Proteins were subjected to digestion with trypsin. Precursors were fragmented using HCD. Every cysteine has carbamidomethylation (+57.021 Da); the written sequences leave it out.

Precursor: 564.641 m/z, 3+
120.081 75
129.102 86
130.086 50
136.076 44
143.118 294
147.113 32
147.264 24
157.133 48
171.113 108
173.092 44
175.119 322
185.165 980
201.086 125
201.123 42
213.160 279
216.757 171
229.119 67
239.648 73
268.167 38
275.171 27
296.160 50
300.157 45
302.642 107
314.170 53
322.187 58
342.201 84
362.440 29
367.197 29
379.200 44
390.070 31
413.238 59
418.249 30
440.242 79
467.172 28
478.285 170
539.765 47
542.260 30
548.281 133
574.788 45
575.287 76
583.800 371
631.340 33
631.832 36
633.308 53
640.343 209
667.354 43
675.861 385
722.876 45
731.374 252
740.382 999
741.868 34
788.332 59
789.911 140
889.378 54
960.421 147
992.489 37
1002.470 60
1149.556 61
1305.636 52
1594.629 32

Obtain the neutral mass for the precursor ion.
Neutral mass = 3 × (m/z − 1.00728) = 1690.901 Da.

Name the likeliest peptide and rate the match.
LVEAIASETKGDFRR (confident, 99%)

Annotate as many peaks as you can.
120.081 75 Imm-F
129.102 86 ?
130.086 50 ?
136.076 44 ?
143.118 294 ?
147.113 32 ?
147.264 24 ?
157.133 48 ?
171.113 108 ?
173.092 44 int EA-CO
175.119 322 y1
185.165 980 a2
201.086 125 int EA
201.123 42 int VE-CO
213.160 279 b2
216.757 171 ?
229.119 67 int VE
239.648 73 y3^2+
268.167 38 ?
275.171 27 ?
296.160 50 int EAI-H2O
300.157 45 int VEA
302.642 107 ?
314.170 53 int EAI
322.187 58 ?
342.201 84 b3
362.440 29 ?
367.197 29 ?
379.200 44 ?
390.070 31 ?
413.238 59 b4
418.249 30 ?
440.242 79 y7^2+
467.172 28 ?
478.285 170 y3
539.765 47 y9-NH3^2+
542.260 30 ?
548.281 133 y9^2+
574.788 45 y10-H2O^2+
575.287 76 y10-NH3^2+
583.800 371 y10^2+
631.340 33 y11-H2O^2+
631.832 36 y11-NH3^2+
633.308 53 y5-NH3
640.343 209 y11^2+
667.354 43 y12-NH3^2+
675.861 385 y12^2+
722.876 45 ?
731.374 252 y13-H2O^2+
740.382 999 y13^2+
741.868 34 ?
788.332 59 ?
789.911 140 y14^2+
889.378 54 ?
960.421 147 ?
992.489 37 ?
1002.470 60 ?
1149.556 61 y10-NH3
1305.636 52 ?
1594.629 32 ?

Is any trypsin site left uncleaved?
missed=2; after K10 and R14.

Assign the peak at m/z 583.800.
m/z: 583.800 | Ion: y10^2+ | Description: the last 10 residues (ASETKGDFRR), charge 2+

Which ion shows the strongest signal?
Ion y13^2+ is the peak at m/z 740.382: the last 13 residues (EAIASETKGDFRR), charge 2+.

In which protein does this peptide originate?
Annexin (EmuJ_000041200, A0A087VWP5), residues 250 to 264.